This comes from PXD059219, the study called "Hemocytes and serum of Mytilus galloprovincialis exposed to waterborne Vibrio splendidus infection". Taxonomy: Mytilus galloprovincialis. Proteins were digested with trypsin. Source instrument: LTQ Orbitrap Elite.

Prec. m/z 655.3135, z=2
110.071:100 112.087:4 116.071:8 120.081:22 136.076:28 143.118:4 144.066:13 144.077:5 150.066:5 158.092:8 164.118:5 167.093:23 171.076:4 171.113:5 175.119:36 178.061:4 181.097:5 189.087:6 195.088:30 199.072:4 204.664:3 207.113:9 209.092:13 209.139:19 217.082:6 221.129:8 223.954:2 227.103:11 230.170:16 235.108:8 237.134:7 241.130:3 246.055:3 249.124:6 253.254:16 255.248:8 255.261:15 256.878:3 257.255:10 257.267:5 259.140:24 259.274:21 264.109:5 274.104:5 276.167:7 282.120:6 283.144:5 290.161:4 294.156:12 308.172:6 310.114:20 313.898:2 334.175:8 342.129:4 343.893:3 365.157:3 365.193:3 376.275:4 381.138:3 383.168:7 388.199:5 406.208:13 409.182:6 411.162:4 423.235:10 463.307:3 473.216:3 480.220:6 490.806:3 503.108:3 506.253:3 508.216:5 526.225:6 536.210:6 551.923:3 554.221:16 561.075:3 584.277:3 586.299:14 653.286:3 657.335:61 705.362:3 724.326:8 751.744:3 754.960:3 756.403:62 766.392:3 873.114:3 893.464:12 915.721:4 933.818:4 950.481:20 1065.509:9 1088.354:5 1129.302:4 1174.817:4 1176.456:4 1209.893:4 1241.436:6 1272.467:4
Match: (ac)-TTDGHVAYFTR, secure, 99%
Modifications: acetylation on the N-terminus
Formula: C58H84N16O19
Precursor error: +2.0 ppm
What each peak is: 110.071 immonium H | 112.087 immonium R-NH3 | 116.071 a1 | 120.081 immonium F | 136.076 immonium Y | 143.118 int VA-CO | 144.066 b1 | 158.092 y1-NH3 | 167.093 int GH-CO | 171.113 int VA | 175.119 y1 | 189.087 int TD-CO | 195.088 int GH | 199.072 int TD-H2O | 207.113 int AY-CO | 209.139 int HV-CO | 217.082 int TD | 221.129 int FT-CO | 227.103 b2-H2O | 235.108 int AY | 237.134 int HV | 249.124 int FT | 259.140 y2-NH3 | 274.104 int TDG | 276.167 y2 | 294.156 int GHV | 308.172 int HVA | 310.114 int DGH | 334.175 int VAY | 342.129 b3-H2O | 365.193 int GHVA | 406.208 y3-NH3 | 409.182 int DGHV | 411.162 int TDGH | 423.235 y3 | 526.225 a5 | 536.210 b5-H2O | 554.221 b5 | 586.299 y4 | 653.286 b6 | 657.335 y5 | 724.326 b7 | 756.403 y6 | 893.464 y7 | 950.481 y8 | 1065.509 y9